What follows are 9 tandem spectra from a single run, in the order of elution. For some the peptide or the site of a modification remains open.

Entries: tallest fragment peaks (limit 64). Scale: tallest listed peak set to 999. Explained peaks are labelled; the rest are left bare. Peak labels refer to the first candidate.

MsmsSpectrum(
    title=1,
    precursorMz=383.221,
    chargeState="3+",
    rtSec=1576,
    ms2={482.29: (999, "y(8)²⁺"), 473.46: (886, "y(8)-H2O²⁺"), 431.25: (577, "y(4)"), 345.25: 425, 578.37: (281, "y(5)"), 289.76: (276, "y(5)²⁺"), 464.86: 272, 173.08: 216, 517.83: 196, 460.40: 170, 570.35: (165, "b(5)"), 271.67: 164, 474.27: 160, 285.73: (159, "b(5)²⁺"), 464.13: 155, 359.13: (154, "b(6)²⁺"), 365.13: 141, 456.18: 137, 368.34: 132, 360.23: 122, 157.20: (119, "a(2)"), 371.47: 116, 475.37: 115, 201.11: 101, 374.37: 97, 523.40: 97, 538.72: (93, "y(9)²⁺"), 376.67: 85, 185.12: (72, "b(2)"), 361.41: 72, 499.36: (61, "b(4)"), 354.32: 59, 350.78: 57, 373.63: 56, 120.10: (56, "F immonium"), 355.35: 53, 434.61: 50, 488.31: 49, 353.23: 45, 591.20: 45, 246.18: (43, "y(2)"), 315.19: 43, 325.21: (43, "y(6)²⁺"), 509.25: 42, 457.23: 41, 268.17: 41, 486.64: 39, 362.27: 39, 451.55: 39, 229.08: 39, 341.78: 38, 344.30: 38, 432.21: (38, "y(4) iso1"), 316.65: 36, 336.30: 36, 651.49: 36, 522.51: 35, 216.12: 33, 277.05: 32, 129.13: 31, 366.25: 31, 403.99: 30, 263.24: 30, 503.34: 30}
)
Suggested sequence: AIK(cam)EAFANVK
P(correct): 0.55
Other candidates: AIKE(cam)AFANVK 0.20
Localization is not certain.

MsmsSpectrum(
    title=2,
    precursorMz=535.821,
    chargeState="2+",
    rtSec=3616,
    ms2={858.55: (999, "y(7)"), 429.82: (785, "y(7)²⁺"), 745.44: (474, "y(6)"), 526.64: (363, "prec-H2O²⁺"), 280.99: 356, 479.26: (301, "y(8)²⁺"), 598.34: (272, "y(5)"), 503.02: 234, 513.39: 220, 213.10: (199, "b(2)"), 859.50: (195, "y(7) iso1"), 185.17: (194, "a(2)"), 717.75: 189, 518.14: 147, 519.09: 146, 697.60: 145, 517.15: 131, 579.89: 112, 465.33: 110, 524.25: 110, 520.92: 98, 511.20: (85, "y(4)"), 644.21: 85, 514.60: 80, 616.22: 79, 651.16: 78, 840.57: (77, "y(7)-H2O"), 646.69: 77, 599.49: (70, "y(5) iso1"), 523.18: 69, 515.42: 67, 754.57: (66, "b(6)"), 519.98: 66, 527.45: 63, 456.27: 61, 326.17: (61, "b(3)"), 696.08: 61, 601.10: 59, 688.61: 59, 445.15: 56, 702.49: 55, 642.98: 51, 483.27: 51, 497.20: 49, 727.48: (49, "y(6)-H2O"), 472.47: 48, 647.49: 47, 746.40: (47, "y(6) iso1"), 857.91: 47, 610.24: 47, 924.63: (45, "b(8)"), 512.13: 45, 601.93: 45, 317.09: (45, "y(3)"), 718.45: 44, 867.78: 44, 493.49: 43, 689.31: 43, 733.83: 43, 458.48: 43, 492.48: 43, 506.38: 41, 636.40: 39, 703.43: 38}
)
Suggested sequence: IVLFSH(cam)LGK
P(correct): 0.90

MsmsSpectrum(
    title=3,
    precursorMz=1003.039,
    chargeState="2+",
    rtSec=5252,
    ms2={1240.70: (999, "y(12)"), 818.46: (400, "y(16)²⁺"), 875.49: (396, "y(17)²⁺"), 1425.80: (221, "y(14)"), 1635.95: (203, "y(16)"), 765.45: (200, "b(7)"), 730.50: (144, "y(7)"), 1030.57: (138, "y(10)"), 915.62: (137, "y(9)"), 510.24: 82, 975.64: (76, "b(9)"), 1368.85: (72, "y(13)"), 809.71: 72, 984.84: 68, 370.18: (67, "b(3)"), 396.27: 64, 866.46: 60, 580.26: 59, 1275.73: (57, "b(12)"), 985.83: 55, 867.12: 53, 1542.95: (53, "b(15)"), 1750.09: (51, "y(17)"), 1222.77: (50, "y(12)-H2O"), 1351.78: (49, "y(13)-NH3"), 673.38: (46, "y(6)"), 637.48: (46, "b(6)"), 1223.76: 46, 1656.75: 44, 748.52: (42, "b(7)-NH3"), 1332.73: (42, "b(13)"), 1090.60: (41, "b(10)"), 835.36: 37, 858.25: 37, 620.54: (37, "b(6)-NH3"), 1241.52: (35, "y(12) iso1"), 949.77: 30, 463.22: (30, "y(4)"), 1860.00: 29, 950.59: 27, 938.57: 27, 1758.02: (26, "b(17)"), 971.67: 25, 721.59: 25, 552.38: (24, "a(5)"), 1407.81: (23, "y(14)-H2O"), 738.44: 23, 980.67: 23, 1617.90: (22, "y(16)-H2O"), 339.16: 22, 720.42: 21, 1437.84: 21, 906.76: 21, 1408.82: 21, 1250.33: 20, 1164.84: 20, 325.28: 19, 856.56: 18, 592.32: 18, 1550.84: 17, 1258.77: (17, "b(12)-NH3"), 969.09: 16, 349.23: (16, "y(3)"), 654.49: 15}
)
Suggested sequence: (cam)-VVNPLGQPIDGQGPINTTK
P(correct): 0.70

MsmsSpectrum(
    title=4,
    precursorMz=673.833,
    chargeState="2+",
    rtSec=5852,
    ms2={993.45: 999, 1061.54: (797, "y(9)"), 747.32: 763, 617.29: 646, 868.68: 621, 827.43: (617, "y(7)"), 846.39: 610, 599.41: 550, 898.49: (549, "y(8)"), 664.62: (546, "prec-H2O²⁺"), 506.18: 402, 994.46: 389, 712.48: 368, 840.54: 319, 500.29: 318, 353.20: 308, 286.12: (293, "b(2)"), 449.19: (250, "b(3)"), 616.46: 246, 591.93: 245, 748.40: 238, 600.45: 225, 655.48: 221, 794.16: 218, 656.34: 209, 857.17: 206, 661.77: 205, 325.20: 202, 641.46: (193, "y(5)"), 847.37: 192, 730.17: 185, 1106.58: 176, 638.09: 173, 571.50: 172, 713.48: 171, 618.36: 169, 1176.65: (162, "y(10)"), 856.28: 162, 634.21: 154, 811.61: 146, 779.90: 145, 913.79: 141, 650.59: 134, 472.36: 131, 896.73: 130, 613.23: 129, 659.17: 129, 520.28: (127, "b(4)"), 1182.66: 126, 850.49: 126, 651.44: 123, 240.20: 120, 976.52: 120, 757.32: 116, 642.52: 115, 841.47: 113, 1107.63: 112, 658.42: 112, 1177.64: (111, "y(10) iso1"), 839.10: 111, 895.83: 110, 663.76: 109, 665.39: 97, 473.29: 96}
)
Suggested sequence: (cam)-IDYAGEFALYK
P(correct): 0.25
Other candidates: ID(cam)YAGEFALYK 0.20
Localization is not certain.

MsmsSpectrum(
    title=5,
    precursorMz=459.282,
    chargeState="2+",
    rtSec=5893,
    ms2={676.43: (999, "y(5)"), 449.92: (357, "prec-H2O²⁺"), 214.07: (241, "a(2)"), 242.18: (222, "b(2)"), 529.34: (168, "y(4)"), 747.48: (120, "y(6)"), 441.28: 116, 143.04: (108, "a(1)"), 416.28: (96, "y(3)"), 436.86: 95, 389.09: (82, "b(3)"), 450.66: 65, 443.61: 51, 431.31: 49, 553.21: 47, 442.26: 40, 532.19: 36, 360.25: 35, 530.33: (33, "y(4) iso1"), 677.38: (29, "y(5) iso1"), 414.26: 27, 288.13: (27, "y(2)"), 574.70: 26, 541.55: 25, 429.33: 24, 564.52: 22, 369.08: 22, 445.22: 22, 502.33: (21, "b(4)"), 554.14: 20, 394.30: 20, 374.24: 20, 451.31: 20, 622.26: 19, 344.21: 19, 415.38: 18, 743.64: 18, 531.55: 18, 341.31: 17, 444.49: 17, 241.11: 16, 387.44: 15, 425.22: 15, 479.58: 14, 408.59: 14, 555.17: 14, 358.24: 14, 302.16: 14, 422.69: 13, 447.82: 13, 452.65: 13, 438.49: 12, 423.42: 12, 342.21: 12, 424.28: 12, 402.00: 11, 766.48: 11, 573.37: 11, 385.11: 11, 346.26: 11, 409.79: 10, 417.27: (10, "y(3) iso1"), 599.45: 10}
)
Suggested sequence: (cam)-IAFLQLR
P(correct): 0.85

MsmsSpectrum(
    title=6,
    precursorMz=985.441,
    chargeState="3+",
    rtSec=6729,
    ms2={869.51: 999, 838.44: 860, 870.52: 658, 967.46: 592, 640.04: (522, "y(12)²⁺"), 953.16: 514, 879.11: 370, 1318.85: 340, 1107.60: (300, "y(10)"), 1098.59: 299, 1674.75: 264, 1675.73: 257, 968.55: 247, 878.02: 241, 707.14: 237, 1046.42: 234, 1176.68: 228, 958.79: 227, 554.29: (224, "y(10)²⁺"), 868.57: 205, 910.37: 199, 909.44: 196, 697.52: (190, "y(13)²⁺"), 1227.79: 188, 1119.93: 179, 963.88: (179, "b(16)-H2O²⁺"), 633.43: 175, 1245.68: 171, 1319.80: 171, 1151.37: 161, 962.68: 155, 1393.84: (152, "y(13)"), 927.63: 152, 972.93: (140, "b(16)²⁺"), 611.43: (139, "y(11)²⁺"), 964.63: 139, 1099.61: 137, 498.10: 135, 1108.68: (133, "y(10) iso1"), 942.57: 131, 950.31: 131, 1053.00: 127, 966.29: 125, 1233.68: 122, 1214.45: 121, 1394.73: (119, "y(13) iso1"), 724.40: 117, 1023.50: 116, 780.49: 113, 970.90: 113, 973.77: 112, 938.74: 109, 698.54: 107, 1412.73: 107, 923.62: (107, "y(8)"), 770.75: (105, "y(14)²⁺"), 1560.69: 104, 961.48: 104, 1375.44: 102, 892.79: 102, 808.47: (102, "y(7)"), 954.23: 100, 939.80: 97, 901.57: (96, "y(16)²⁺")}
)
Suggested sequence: MNFNQFENQNFFN(deam)GNPSDTFKDLGK
P(correct): 0.80
Other candidates: MNFNQFENQNFFNGN(deam)PSDTFKDLGK 0.10
Localization is not certain.

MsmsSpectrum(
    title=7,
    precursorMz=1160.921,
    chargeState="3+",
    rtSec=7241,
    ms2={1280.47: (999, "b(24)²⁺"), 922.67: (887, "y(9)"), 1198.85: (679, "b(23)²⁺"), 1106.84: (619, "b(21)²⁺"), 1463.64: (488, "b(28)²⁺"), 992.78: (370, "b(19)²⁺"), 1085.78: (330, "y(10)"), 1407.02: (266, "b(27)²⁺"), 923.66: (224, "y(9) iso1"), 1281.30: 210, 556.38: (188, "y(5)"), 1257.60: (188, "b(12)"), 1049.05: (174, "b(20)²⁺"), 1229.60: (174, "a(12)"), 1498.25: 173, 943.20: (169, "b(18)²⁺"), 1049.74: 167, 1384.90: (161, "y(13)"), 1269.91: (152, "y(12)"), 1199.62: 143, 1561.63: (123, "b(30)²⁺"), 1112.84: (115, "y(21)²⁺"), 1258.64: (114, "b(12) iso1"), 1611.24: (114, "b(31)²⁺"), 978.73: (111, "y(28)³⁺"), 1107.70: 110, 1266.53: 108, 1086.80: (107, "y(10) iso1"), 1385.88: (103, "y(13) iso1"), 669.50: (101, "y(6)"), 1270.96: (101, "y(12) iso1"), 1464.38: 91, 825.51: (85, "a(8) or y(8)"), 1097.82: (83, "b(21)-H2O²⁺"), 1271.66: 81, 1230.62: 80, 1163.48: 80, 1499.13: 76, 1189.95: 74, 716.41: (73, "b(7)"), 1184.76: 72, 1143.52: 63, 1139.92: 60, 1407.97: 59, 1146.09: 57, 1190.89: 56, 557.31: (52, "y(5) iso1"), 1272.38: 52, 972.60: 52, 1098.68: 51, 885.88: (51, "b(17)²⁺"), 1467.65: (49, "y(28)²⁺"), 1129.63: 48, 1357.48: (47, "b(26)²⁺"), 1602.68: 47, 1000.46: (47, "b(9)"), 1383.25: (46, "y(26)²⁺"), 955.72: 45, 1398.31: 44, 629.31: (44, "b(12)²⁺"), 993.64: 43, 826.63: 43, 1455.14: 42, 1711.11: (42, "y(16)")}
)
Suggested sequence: M(ox)FS(-h2o)PSPAHFGAEPNSNTNVIDLAYPGVLPVVNK
P(correct): 0.40
Other candidates: M(ox)FSPS(-h2o)PAHFGAEPNSNTNVIDLAYPGVLPVVNK 0.40; M(ox)FSPSPAHFGAE(-h2o)PNSNTNVIDLAYPGVLPVVNK 0.05
Localization is not certain.

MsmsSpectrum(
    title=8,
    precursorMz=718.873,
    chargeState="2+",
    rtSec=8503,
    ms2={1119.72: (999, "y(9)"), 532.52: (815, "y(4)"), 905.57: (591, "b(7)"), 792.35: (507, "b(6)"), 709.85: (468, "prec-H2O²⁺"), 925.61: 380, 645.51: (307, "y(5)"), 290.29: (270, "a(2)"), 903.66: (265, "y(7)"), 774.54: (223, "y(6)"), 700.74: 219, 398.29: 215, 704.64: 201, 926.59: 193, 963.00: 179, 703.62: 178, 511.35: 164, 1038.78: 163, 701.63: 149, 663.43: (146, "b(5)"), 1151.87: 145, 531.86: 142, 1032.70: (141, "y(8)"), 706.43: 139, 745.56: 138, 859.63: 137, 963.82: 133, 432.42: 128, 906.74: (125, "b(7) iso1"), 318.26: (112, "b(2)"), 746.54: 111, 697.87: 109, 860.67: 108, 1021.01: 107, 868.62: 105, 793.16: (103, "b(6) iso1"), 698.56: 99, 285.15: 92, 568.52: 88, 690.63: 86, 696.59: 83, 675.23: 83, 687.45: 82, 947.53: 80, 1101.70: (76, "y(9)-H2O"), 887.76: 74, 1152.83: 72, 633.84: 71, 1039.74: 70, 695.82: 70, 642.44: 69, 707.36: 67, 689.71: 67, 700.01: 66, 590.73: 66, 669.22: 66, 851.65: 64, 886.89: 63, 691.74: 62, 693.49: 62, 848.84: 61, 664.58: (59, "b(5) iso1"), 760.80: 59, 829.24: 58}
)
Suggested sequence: (cam)-FLSEEELPIFR
P(correct): 0.75

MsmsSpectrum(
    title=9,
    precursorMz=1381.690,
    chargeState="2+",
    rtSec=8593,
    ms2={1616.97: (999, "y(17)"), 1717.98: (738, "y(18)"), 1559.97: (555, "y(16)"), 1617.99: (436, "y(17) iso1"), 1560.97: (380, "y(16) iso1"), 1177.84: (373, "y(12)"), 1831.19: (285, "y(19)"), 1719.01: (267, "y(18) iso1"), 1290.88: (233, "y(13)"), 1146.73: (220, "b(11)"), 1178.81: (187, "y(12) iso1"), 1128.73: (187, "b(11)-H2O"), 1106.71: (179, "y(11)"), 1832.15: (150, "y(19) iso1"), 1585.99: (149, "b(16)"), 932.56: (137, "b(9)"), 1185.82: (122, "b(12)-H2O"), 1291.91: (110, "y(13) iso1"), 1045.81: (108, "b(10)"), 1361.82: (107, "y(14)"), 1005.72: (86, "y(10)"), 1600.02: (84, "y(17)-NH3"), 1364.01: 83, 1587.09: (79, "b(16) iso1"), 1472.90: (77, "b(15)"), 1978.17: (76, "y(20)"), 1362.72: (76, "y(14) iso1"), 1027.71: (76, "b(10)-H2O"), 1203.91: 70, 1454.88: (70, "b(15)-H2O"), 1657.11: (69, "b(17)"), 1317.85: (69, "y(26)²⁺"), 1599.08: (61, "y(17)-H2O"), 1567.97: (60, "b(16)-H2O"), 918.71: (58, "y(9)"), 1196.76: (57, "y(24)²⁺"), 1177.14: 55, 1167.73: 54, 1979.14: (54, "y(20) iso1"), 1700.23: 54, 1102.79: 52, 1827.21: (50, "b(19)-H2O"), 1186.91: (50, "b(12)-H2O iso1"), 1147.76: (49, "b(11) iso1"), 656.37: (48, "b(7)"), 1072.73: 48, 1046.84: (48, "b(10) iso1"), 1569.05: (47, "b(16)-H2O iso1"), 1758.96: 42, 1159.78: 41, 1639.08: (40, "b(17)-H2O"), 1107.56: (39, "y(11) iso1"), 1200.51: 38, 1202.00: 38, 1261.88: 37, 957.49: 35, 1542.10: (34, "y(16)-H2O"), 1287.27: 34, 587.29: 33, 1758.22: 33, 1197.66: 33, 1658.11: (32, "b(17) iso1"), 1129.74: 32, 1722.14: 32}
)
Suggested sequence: AGIEGLDEFLTGPTAIATSSED(cam)AVAAAK
P(correct): 0.30
Other candidates: AGIEGLDEFLTGPTAIATSSE(cam)DAVAAAK 0.30; AGIEGLDEFLTGPTAIATSSEDAVAAAK(cam) 0.10
Localization is not certain.

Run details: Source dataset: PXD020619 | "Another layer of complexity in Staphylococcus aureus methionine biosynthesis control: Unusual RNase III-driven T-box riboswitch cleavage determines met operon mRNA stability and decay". Origin (species): Staphylococcus aureus subsp. aureus str. Newman. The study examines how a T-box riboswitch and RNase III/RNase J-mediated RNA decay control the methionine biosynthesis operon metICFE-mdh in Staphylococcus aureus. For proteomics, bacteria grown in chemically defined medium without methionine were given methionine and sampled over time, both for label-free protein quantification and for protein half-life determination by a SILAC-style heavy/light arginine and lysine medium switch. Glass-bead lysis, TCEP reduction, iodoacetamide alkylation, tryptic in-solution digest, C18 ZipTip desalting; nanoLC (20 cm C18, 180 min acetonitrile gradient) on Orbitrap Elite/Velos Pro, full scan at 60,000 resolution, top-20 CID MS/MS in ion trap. Recorded for this sample: strain: Newman; material: cells; medium: chemically defined medium without methionine; treatment: methionine addition after methionine deprivation; dose: 10 mM methionine; time: 60 min after methionine addition; method: Orbitrap Elite, label-free. Digested with trypsin. Fragmentation | CID. Fragment tolerance: 0.5 m/z.